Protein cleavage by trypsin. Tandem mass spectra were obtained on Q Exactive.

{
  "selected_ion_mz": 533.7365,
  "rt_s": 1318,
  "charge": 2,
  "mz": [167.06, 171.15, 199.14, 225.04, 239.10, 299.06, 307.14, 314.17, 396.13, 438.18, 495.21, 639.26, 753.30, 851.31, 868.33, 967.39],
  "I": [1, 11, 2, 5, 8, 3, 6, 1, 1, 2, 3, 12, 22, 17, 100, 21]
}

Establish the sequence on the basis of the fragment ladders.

The precursor ion at m/z 533.7365 carries charge 2+, so its neutral mass is 1065.458 Da.

y series, read from the C-terminus, starting from water plus a proton (19.018):
y2 307.14: +288.12 = possibly C(+57.02) + K
y3 438.18: +131.04 = M
y4 495.21: +57.03 = G
y6 639.26: +144.05 = possibly G + S
y7 753.30: +114.04 = N
y8 868.33: +115.03 = D
y9 967.39: +99.06 = V
From the last y ion up to MH+: 99.08 = V

b ladder as read from the N-terminus, with a proton (1.007) as the base:
b2 199.14: +198.13 = a gap consistent with V + V
b3 314.17: +115.03 = D

That gives VVDN[144.05]GM[288.12]; these steps do not settle the rest.

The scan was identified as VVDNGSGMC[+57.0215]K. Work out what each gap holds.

The gap of 144.05 is GS, calculated 144.053.
The gap of 288.12 is C[+57.0215]K, calculated 288.126.
The peptide's calculated mass is 1065.458 Da.

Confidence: confident, 99%
Peaks accounted for: a2 (171.15), b2 (199.14), y2 (307.14), b3 (314.17), y3 (438.18), y4 (495.21), y6 (639.26), y7 (753.30), y8-NH3 (851.31), y8 (868.33), y9 (967.39)